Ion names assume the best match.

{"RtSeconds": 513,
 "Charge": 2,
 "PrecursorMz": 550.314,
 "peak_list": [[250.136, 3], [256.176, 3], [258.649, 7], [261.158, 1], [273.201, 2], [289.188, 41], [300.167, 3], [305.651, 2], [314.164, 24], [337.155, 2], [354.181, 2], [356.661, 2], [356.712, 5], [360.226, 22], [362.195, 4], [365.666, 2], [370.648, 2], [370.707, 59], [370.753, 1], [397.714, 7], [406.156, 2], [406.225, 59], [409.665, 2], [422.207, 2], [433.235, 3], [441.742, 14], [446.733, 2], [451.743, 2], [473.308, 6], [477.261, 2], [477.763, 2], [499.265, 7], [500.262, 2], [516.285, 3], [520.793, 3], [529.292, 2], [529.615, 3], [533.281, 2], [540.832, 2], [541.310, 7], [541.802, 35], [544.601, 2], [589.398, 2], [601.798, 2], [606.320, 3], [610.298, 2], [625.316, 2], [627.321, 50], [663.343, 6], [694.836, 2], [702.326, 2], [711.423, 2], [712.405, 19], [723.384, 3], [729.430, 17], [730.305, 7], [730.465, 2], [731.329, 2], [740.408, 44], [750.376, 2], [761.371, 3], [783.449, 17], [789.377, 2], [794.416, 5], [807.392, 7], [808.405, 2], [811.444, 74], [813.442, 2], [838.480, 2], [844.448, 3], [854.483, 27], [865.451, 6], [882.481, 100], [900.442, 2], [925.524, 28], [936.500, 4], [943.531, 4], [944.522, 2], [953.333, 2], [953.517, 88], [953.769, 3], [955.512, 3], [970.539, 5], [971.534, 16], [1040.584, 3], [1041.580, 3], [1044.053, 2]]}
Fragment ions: b2 256.176, y3 289.188, b5-NH3(2+) 305.651, b5(2+) 314.164, b3-NH3 354.181, y4 360.226, b6-NH3(2+) 362.195, b6(2+) 370.707, b7-NH3(2+) 397.714, b7(2+) 406.225, b8-NH3(2+) 433.235, b8(2+) 441.742, y5 473.308, b9(2+) 477.261, b9(2+)+i 477.763, b4 499.265, parent-H2O(2+) 541.310, parent-NH3(2+) 541.802, b5-NH3 610.298, b5 627.321, y7-NH3 712.405, b6-NH3 723.384, y7 729.430, b6 740.408, a7 783.449, b7-NH3 794.416, b7 811.444, y8 844.448, a8 854.483, b8-NH3 865.451, b8 882.481, y9-H2O 925.524, b9-NH3 936.500, y9 943.531, b9 953.517
Possible identities: {"RVDQQLAAAK": "secure, 99%"}
Modifications: none; Elemental formula: C46H82N16O15; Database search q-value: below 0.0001; From protein: Response regulator FrzS (frzS, Q1D4U9); Location: 411-420; Order not fixed by the main ion series: none

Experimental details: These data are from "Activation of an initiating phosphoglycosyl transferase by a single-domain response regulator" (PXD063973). The sample originates from Myxococcus xanthus DK 1622. The sample: strain: DK1622 background; material: cells. Proteolytic enzyme: trypsin. Spectra from Orbitrap Exploris 480, fragmentation method HCD.